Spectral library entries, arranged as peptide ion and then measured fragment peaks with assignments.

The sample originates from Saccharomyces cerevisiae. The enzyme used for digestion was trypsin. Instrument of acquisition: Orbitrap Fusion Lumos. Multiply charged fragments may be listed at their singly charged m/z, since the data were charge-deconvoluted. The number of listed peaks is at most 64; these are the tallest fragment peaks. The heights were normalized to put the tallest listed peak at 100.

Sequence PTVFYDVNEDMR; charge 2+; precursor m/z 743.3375
[
- 1188.501[100] = y9
- 1041.432[74] = y8
- 1287.570[53] = y10
- 306.160[46] = y2
- 878.369[43] = y7
- 763.342[38] = y6
- 181.098[36] = b2-H2O
- 1388.617[30] = y11
- 280.166[28] = b3-H2O
- 199.108[25] = b2
- 298.177[14] = b3
- 664.274[11] = y5
- 356.219[10]
- 417.251[7] = a4
- 388.257[6]
- 283.145[5] = internal FY-CO
- 445.246[5] = b4
- 227.176[5]
- 426.167[5] = internal FYD
- 517.300[5]
- 275.172[4]
- 421.188[4] = y3
- 258.145[4]
- 1398.603[4]
- 219.150[4] = internal VF-CO
- 201.124[4] = internal TV
- 1171.479[4] = y9-NH3
- 723.337[3] = b6
- 1370.601[3] = y11-H2O
- 647.247[3] = y5-NH3
- 434.219[3]
- 469.303[3]
- 580.315[3]
- 199.181[3]
- 247.145[3] = internal VF
- 1024.409[2] = y8-NH3
- 550.230[2] = y4
- 289.134[2] = y2-NH3
- 242.150[2]
- 257.162[2]
- 1269.546[2]
- 427.236[2] = b4-H2O
- 861.344[2] = y7-NH3
- 597.363[2]
- 726.444[2]
- 499.289[2]
- 311.140[2] = internal FY
- 348.192[2] = internal TVF
- 525.235[1] = internal VFYD
- 243.135[1]
- 359.121[1] = internal NED
- 484.277[1]
- 313.151[1]
- 371.193[1]
- 240.135[1]
- 353.183[1]
- 244.093[1] = internal NE
- 441.308[1]
- 1170.491[1] = y9-H2O
- 404.161[1] = y3-NH3
- 342.203[1]
- 346.177[1]
- 621.251[1]
- 1344.595[1]
]
P(correct): 0.99

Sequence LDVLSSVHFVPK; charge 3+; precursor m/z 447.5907
[
- 900.496[100] = y8
- 244.166[61] = y2
- 657.337[53]
- 1013.580[51] = y9
- 187.108[43] = internal SV
- 201.124[37] = a2
- 361.027[36]
- 229.118[35] = b2
- 558.268[35]
- 770.421[32]
- 813.464[31] = y7
- 185.165[27] = internal VL-CO
- 627.362[27] = y5
- 215.103[24] = internal DV
- 183.113[23]
- 384.204[22] = internal VHF
- 749.352[21]
- 362.245[15]
- 726.431[14] = y6
- 671.353[14]
- 570.305[13]
- 411.199[13] = internal SSVH
- 885.448[13]
- 490.303[12] = y4
- 328.187[12] = b3
- 419.241[12]
- 677.366[11]
- 226.155[10] = y2-H2O
- 213.160[10] = internal VL
- 366.194[9]
- 360.030[9]
- 752.412[8]
- 471.236[8] = internal SVHF
- 359.030[8]
- 984.517[8]
- 629.341[8]
- 285.135[8] = internal HF
- 639.326[7]
- 430.249[7]
- 343.234[7] = y3
- 738.380[6]
- 530.273[6]
- 869.490[6]
- 893.437[6]
- 742.427[6]
- 282.182[5]
- 524.283[5]
- 429.265[5]
- 192.138[5]
- 707.417[5]
- 277.191[4]
- 351.203[4]
- 1112.649[4] = y10
- 270.145[4]
- 1227.676[4] = y11
- 483.273[4] = internal VHFV
- 343.016[4]
- 540.257[4]
- 256.133[4]
- 498.289[4] = y9-H2O++
- 882.483[4] = y8-H2O
- 623.354[3]
- 594.333[3]
- 577.287[3]
]
P(correct): 0.99

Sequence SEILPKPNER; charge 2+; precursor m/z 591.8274
[
- 740.406[100] = y6
- 217.082[26] = b2
- 330.167[25] = b3
- 1182.650[22] = precursor
- 853.490[20] = y7
- 515.258[16] = y4
- 966.575[10] = y8
- 620.337[9]
- 806.416[7]
- 893.448[6]
- 189.087[6] = a2
- 226.155[5] = internal PK
- 994.495[5]
- 643.353[4] = y5
- 723.379[3] = y6-NH3
- 498.232[3] = y4-NH3
- 533.305[2]
- 302.172[2] = a3
- 199.181[2]
- 272.125[2]
- 341.146[2] = internal PNE
- 359.157[2]
- 322.181[1] = y5++
- 443.251[1] = b4
- 312.155[1] = b3-H2O
- 432.258[1]
]
P(correct): 0.99

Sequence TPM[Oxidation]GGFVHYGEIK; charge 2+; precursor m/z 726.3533
[
- 1106.563[100] = y10
- 1350.650[97] = y12
- 1451.700[71] = precursor
- 1189.600[64] = y11-CH4SO
- 1253.599[62] = y11
- 1387.700[56]
- 1286.652[51] = y12-CH4SO
- 746.383[50] = y6
- 1192.509[36] = b11
- 609.324[36] = y5
- 260.196[31] = y2
- 1091.461[24]
- 1049.542[21] = y9
- 1177.528[21]
- 845.451[21] = y7
- 1369.690[19]
- 446.260[17] = y4
- 992.519[16] = y8
- 199.107[13] = b2
- 994.410[10]
- 1128.512[10] = b11-CH4SO
- 847.373[9]
- 717.349[9] = precursor-H2O++
- 245.095[9] = internal PM[Oxidation]
- 564.758[9]
- 960.457[8]
- 739.374[8]
- 350.134[7] = internal YGE
- 661.309[7]
- 181.096[7] = b2-H2O
- 553.785[7] = y10++
- 930.413[6]
- 282.144[6] = b3-CH4SO
- 843.381[6] = b8
- 1043.497[6]
- 1343.671[6]
- 942.449[6] = b9-CH4SO
- 1027.460[6]
- 1009.439[5]
- 487.193[5] = internal HYGE
- 532.237[5] = b10++
- 1161.567[5]
- 498.244[5]
- 706.325[5] = b7
- 886.407[5]
- 586.791[5]
- 600.285[5]
- 264.133[5]
- 301.129[5] = internal HY
- 1241.593[5] = b12-CH4SO
- 699.342[5]
- 666.826[4] = y12-H2O++
- 742.334[4]
- 728.371[4] = y6-H2O
- 678.333[4] = a7
- 632.304[4]
- 605.273[4] = internal PM[Oxidation]GGFV
- 880.399[4]
- 1305.602[4] = b12
- 1186.642[4]
- 514.234[4]
- 1140.552[4]
- 1204.547[4]
- 1088.547[4] = y10-H2O
]
P(correct): 0.99